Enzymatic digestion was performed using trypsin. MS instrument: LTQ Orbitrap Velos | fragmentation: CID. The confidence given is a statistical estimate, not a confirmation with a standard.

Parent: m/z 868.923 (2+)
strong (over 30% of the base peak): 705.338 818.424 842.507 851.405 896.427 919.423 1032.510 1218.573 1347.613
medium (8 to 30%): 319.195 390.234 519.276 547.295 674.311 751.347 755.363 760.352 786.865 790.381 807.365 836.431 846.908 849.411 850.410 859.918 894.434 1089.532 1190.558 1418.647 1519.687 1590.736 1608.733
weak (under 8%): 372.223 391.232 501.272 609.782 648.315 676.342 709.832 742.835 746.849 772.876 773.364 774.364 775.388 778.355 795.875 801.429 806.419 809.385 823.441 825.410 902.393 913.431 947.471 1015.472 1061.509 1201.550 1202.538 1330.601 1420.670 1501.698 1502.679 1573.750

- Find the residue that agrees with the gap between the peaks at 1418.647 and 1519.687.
  The peaks are 101.040 apart, matching threonine (T) with residue mass 101.048.

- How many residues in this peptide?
  Number of residues: 15.

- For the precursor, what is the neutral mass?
  First m/z − 1.00728, then × 2: 1735.831 Da.

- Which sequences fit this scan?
  NIYRENELGEEATAK (confidence 0.99)

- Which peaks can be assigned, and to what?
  {"319.195": "y(3)", "390.234": "y(4)", "519.276": "y(5)", "648.315": "y(6)", "705.338": "y(7)", "818.424": "y(8)", "947.471": "y(9)", "1061.509": "y(10)", "1190.558": "y(11)", "755.363": "y(13)^2", "547.295": "b(4)", "676.342": "b(5)", "790.381": "b(6)", "919.423": "b(7)", "1032.510": "b(8)", "1089.532": "b(9)", "1218.573": "b(10)", "609.782": "b(10)^2", "1347.613": "b(11)", "674.311": "b(11)^2", "1418.647": "b(12)", "709.832": "b(12)^2", "1519.687": "b(13)", "760.352": "b(13)^2", "1590.736": "b(14)", "795.875": "b(14)^2", "372.223": "y(4)-H2O", "501.272": "y(5)-H2O", "746.849": "y(13)-NH3^2", "773.364": "b(6)-NH3", "902.393": "b(7)-NH3", "1015.472": "b(8)-NH3", "1201.550": "b(10)-NH3", "1330.601": "b(11)-NH3", "1501.698": "b(13)-H2O", "1502.679": "b(13)-NH3", "751.347": "b(13)-H2O^2", "786.865": "b(14)-H2O^2", "859.918": "prec-H2O^2"}

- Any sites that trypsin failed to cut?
  The chain stayed uncut after R4, which makes 1.